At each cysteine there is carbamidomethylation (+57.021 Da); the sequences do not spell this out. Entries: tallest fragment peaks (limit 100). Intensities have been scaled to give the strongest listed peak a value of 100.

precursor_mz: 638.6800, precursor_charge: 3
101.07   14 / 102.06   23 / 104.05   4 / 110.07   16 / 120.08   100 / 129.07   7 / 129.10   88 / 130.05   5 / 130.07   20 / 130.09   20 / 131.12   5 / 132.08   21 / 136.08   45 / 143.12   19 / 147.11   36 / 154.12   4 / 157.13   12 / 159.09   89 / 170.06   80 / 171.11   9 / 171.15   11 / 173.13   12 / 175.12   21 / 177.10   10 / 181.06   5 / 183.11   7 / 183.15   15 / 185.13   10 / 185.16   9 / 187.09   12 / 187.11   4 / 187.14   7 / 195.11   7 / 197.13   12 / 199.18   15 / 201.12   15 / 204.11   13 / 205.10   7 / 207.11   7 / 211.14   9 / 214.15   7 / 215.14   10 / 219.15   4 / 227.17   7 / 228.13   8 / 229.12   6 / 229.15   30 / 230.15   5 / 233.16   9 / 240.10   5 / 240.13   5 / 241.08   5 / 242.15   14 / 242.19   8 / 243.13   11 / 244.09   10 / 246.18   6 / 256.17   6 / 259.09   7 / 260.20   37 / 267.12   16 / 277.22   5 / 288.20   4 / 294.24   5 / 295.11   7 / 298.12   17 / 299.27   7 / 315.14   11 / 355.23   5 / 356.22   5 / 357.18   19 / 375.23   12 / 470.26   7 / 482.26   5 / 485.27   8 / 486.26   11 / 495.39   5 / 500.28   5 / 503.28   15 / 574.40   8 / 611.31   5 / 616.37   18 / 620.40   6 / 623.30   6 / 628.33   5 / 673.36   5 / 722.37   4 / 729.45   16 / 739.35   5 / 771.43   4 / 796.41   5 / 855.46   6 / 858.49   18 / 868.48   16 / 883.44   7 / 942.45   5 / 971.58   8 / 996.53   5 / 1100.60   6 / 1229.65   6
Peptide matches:
#1 WQQ(+0.98)LKEEIELLQDLK | medium, 65%
#2 WQQLKEEIELLQDLK via the M+1 peak | very low, 30%
Protein: PHD finger protein 11 (PHF11, Q9UIL8); Location: 293-307; Organism: Homo sapiens
Peak assignments (best match): {"101.07": "imm Q", "102.06": "imm E", "129.10": "y_1-H2O", "130.09": "y_1-NH3", "147.11": "y_1", "159.09": "imm W", "242.19": "y_2-H2O", "260.20": "y_2", "298.12": "b_2-NH3", "315.14": "b_2", "355.23": "int(LLQ)", "356.22": "y_6-H2O++", "357.18": "int(LQD)", "375.23": "y_3", "485.27": "y_4-H2O", "486.26": "y_4-NH3", "500.28": "int(Q(+0.98)LKE)", "503.28": "y_4", "616.37": "y_5", "729.45": "y_6", "796.41": "b_6-H2O", "855.46": "y_14-H2O++", "858.49": "y_7", "971.58": "y_8", "1100.60": "y_9", "1229.65": "y_10"}

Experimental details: Species sampled: Homo sapiens. Sample conditions: material: peripheral blood mononuclear cells; treatment: inflammatory stimulation plus dexamethasone; extract: nuclear proteins; method: Q Exactive LC-MS/MS. The peptides result from digestion with trypsin. Peptide fragmentation: HCD.